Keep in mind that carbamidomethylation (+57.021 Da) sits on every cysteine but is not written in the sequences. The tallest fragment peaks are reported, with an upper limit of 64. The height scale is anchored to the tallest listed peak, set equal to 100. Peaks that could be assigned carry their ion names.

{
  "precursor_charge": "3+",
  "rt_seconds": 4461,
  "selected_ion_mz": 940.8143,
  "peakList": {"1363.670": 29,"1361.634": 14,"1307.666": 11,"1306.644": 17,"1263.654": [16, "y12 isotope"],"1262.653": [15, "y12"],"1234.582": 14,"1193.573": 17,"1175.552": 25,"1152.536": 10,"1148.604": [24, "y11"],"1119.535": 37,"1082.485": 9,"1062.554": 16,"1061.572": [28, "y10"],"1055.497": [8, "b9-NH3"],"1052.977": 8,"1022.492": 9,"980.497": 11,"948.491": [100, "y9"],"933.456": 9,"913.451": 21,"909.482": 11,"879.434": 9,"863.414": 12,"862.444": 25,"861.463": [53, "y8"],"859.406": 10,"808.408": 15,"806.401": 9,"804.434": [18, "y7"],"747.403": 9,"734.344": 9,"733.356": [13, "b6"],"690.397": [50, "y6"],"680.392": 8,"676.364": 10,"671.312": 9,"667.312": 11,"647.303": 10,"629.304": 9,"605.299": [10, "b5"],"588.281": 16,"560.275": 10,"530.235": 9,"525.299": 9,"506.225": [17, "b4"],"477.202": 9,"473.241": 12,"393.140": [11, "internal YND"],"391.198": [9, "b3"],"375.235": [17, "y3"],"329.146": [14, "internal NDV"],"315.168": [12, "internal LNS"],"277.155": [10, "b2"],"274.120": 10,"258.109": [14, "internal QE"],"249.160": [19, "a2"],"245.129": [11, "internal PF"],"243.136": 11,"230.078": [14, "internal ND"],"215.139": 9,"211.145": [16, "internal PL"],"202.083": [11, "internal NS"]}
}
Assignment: LYNDVQEPLLNSATNSLSGNPFASLR - high, 99%
Explained intensity: 50%
Bond coverage: 13 of 25
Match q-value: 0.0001

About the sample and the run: Proteins were proteolysed with trypsin. For these spectra the fragmentation method was HCD.